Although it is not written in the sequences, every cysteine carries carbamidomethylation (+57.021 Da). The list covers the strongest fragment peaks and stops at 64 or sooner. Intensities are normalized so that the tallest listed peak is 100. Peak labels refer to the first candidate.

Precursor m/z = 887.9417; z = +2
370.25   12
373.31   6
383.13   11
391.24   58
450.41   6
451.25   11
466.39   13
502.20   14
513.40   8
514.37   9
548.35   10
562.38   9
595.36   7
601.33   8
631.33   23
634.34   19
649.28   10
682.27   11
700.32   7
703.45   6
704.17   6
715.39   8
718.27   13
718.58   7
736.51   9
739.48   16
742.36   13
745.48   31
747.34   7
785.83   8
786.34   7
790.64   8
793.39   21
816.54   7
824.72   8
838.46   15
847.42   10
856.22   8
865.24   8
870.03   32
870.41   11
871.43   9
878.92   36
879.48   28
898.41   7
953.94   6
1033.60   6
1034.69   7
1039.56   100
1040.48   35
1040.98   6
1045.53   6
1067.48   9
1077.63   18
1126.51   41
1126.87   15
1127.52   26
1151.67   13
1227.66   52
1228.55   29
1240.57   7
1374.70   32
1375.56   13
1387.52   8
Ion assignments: {"373.31": "a(4)", "383.13": "b(4)-H2O", "391.24": "y(3)-H2O", "466.39": "y(4)", "548.35": "b(5)", "595.36": "y(5)", "631.33": "b(6)-H2O", "649.28": "b(6)", "718.27": "b(7)-H2O", "736.51": "b(7)", "742.36": "y(6)", "838.46": "y(15)(2+)", "878.92": "precursor-H2O(2+)", "1033.60": "b(10)", "1039.56": "y(9)", "1040.48": "y(9) iso1", "1126.51": "y(10)", "1227.66": "y(11)", "1228.55": "y(11) iso1", "1374.70": "y(12)", "1375.56": "y(12) iso1"}
Top hit: VSTLFTSPAEFEGYVK, near certain, 99%
Molecular formula: C83H123N17O26
Monoisotopic mass: 1773.8825 Da
Mass error: -7.7 ppm
Share of listed intensity explained: 52%
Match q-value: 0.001
From protein: V-type proton ATPase subunit a (AB1Y20_010130, A0AB34K727)
Protein's organism: Prymnesium parvum
Order not shown by the fragments: S2-L4, P8-E10, G13-K16

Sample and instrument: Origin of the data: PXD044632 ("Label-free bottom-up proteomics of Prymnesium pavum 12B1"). The sample was prepared from Prymnesium parvum. Conditions of this sample: strain: 12B1; material: lyophilized cell pellet; extract: tryptic peptides (urea/SDS lysate). The protease used was trypsin. Spectra were acquired by CID fragmentation; the instrument was Orbitrap Fusion. Low-resolution MS/MS; allow 0.5 m/z on fragment masses.